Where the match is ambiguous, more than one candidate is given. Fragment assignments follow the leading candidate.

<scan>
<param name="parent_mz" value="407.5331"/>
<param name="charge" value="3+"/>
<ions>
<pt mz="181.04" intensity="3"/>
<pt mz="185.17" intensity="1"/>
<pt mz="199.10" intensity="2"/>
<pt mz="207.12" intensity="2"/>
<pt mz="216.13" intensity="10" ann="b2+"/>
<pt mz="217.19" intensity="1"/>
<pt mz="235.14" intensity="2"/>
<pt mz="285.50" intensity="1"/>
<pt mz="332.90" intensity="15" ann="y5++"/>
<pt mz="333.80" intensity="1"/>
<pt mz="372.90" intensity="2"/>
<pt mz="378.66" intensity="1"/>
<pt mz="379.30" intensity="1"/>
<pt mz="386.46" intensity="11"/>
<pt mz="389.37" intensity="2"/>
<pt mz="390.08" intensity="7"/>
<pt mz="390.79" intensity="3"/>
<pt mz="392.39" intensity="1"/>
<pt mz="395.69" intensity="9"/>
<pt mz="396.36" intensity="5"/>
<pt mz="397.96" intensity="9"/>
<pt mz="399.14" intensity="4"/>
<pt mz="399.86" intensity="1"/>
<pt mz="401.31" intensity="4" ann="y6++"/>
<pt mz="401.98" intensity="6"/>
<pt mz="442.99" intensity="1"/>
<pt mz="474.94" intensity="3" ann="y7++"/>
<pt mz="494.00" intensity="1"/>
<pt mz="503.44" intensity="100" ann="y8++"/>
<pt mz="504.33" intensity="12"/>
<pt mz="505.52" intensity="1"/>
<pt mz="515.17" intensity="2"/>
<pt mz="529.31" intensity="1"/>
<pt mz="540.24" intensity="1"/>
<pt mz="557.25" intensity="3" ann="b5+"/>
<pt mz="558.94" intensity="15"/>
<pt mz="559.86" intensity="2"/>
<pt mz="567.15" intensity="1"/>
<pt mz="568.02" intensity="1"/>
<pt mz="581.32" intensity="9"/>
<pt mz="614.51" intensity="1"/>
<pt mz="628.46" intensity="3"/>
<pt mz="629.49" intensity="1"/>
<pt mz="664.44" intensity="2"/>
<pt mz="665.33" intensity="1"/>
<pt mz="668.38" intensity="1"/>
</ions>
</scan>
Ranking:
1) SQGFHPWFSK [almost certain, 99%]
Theoretical neutral mass: 1219.5774 Da | Backbone bonds with an ion: 4 of 9 | Observed mass: 1219.577 Da

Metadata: The analysed material came from Magallana gigas. Sample conditions: material: gill mitochondria; extract: phosphoprotein-enriched mitochondrial proteins. The protease used was trypsin. Low-resolution MS/MS; allow 0.5 m/z on fragment masses.